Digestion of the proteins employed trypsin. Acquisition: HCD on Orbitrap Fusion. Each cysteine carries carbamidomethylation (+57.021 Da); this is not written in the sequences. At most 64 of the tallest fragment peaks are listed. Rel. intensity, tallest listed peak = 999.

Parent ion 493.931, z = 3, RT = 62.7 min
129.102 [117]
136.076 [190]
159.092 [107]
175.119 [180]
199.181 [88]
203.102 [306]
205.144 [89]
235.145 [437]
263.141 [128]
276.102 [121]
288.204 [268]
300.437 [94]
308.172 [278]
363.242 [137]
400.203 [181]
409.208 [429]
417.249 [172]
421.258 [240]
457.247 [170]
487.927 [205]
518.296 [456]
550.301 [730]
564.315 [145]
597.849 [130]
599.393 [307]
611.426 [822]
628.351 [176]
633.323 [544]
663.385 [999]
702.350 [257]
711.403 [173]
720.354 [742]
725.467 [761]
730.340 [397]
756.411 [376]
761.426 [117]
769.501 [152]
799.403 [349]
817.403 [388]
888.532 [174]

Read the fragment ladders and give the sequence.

Taking the precursor at m/z 493.931 with its charge of 3+, we get a neutral mass of 1478.771 Da.

y series, C-terminal residue first, counted from water plus a proton (19.018):
y1 175.119: +156.101 = R
y2 288.204: +113.085 = L/I
y3 417.249: +129.045 = E
y4 518.296: +101.047 = T
y5 633.323: +115.027 = D
y6 720.354: +87.031 = S
y7 817.403: +97.049 = P
From the last y ion to the intact peptide (MH+): 662.38 = an unassigned stretch

We read the b series from the N-terminus, starting from a proton (1.007):
b? 308.172: +307.165 = an unassigned stretch
b? 421.258: +113.086 = L/I
b? 550.301: +129.043 = E
b? 663.385: +113.084 = L/I

That gives {307.165}LELPSDTELR; these steps do not settle the rest. I and L are not distinguished.

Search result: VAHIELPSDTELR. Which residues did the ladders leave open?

307.165 Da is VAH, whose residues add up to 307.164.
The peptide's calculated mass is 1478.773 Da.

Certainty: confident, 99%
Peak labels: b6 (663.39), y6 (720.35), b5 (550.30), y5 (633.32), y4 (518.30), y7++ (409.21), y7 (817.40), y7-H2O (799.40), b3 (308.17), y2 (288.20), y6-H2O (702.35), b4 (421.26), prec-H2O+++ (487.93), y7-H2O++ (400.20), y1 (175.12), y3 (417.25)